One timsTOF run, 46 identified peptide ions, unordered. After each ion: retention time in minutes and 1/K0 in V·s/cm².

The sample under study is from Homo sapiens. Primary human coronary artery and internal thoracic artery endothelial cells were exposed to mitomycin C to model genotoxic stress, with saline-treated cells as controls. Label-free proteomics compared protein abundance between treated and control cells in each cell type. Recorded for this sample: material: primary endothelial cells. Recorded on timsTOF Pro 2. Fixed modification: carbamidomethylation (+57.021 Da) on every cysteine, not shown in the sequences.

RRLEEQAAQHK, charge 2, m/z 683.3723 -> 1/K0 0.989, RT 5.3 min
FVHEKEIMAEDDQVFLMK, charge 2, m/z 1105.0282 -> 1/K0 1.300, RT 37.2 min
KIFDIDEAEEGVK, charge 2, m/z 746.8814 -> 1/K0 1.010, RT 29.1 min
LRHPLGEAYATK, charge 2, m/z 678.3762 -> 1/K0 0.994, RT 9.9 min
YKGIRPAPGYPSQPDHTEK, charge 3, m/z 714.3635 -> 1/K0 0.882, RT 11.2 min
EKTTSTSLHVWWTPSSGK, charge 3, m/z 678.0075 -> 1/K0 0.879, RT 30.8 min
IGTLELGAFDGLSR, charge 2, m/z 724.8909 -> 1/K0 0.999, RT 50.4 min
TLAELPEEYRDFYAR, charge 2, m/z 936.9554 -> 1/K0 1.212, RT 40.3 min
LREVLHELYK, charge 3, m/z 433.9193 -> 1/K0 0.764, RT 19.9 min
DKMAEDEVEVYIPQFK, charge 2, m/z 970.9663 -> 1/K0 1.154, RT 46.6 min
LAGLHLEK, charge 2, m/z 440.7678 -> 1/K0 0.820, RT 17.4 min
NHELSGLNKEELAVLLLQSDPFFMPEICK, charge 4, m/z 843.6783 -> 1/K0 1.080, RT 61.4 min
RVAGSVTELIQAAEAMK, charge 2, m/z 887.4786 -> 1/K0 1.174, RT 51.2 min
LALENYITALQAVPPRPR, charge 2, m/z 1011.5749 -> 1/K0 1.263, RT 53.7 min
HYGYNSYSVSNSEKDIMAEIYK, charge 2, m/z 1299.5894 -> 1/K0 1.334, RT 38.9 min
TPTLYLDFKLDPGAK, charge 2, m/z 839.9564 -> 1/K0 1.151, RT 48.4 min
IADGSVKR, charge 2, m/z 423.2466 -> 1/K0 0.795, RT 5.9 min
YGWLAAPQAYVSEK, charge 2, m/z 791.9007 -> 1/K0 1.065, RT 41.8 min
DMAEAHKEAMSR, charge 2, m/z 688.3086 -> 1/K0 0.998, RT 7.2 min
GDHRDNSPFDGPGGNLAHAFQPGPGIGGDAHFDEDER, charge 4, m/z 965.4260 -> 1/K0 1.090, RT 38.8 min
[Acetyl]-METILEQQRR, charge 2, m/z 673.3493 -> 1/K0 1.002, RT 34.6 min
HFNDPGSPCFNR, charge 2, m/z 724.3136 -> 1/K0 0.983, RT 14.7 min
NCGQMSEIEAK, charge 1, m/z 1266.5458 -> 1/K0 1.541, RT 12.0 min
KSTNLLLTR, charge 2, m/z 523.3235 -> 1/K0 0.881, RT 16.6 min
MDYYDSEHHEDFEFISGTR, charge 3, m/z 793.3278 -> 1/K0 0.946, RT 32.9 min
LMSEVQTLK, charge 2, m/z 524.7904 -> 1/K0 0.851, RT 20.2 min
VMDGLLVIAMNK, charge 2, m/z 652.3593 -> 1/K0 1.028, RT 52.8 min
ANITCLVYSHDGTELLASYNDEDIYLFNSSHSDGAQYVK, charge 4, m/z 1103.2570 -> 1/K0 1.279, RT 54.8 min
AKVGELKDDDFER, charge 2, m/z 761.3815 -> 1/K0 1.026, RT 13.5 min
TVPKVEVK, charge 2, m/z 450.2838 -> 1/K0 0.820, RT 11.4 min
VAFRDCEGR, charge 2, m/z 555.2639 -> 1/K0 0.873, RT 8.6 min
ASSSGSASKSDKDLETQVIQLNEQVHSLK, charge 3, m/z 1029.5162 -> 1/K0 1.246, RT 35.3 min
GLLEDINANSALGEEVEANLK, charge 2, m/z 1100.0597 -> 1/K0 1.251, RT 54.9 min
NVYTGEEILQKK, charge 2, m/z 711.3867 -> 1/K0 1.043, RT 19.1 min
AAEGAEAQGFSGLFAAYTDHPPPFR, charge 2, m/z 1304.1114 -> 1/K0 1.438, RT 54.6 min
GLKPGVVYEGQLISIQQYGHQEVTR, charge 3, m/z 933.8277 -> 1/K0 1.135, RT 39.1 min
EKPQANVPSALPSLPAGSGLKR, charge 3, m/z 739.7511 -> 1/K0 1.018, RT 31.1 min
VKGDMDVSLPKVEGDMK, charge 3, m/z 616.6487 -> 1/K0 0.934, RT 27.7 min
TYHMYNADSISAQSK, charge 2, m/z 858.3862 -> 1/K0 1.065, RT 16.1 min
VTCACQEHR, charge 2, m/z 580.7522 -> 1/K0 0.891, RT 5.2 min
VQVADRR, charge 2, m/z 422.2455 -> 1/K0 0.785, RT 5.9 min
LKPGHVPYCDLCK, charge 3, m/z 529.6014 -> 1/K0 0.799, RT 16.0 min
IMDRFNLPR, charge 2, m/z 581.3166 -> 1/K0 0.934, RT 26.7 min
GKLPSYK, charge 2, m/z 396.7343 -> 1/K0 0.749, RT 8.6 min
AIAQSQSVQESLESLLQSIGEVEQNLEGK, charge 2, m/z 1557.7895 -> 1/K0 1.466, RT 64.1 min
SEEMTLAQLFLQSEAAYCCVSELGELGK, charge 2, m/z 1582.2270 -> 1/K0 1.499, RT 63.2 min